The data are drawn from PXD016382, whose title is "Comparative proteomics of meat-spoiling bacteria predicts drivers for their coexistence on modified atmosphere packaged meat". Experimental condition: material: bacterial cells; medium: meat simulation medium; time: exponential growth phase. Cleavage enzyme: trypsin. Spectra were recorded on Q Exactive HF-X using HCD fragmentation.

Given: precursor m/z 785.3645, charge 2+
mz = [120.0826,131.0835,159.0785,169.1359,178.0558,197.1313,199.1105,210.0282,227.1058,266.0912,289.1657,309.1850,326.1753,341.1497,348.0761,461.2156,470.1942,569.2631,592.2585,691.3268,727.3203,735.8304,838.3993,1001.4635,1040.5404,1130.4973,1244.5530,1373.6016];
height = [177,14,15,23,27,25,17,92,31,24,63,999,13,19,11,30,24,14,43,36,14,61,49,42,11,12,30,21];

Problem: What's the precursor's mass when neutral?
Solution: That works out to 1568.714 Da: (m/z − 1.00728) × 2.

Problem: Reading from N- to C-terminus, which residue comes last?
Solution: R, that is, arginine.

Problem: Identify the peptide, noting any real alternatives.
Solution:
- VPENEYFVMGDNR (secure)

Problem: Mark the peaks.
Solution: 120.0826 [imm(F)], 289.1657 [y2], 735.8304 [y12(2+)], 838.3993 [y7], 592.2585 [y5], 1001.4635 [y8], 691.3268 [y6], 1244.5530 [y10], 461.2156 [y4], 197.1313 [b2], 470.1942 [int PENE], 169.1359 [a2], 1373.6016 [y11], 341.1497 [int PEN], 727.3203 [y12-17(2+)], 569.2631 [b5], 326.1753 [b3], 1130.4973 [y9]

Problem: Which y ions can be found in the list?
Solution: y2, y4, y5, y6, y7, y8, y9, y10, y11 and y12.

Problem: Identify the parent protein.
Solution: Signal peptidase I (lepB, A0A2R8A0B8, Carnobacterium divergens), residues 169 to 181.

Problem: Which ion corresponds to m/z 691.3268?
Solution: m/z 691.3268 is identified as y6, representing the last 6 residues (VMGDNR), charge 1+.